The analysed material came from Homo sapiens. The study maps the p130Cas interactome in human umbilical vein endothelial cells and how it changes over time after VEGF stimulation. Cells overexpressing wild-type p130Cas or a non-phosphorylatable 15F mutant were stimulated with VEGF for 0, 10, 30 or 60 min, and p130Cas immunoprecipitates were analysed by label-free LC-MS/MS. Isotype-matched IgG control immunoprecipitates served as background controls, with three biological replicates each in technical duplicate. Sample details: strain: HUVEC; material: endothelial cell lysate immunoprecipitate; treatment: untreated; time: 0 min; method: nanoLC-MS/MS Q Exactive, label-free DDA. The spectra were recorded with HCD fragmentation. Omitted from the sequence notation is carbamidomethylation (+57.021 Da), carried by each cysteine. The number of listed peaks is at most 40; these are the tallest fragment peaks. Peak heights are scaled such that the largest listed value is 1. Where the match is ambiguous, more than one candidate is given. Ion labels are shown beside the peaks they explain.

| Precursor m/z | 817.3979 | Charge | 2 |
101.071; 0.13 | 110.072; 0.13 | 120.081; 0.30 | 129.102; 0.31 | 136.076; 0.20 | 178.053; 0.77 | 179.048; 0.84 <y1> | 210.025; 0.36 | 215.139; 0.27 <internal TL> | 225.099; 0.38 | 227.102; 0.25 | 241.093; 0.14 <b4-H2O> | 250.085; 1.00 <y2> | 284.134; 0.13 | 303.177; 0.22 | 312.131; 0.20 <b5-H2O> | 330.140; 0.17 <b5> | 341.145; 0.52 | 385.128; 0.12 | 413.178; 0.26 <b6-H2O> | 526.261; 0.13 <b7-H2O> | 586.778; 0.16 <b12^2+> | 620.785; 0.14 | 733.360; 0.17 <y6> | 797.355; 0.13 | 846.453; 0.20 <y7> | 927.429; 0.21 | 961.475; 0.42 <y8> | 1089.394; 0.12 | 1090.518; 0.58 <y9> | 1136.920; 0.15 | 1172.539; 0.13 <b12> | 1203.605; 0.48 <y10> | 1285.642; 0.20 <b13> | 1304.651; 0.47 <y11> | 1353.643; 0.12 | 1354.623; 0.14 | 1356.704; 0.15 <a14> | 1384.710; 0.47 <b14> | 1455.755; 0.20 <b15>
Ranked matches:
1) GGSGATLEDLDRLVAC	99%
PTMs: only the fixed ones
Chemical formula: C66H112N20O26S
Calculated mass: 1632.7777 Da
Intensity explained: 58%
Bond coverage: 10 of 15
Species: Homo sapiens
Precursor neutral mass: 1632.781 Da
Stretches of unproven order: G1-A5, D11-R12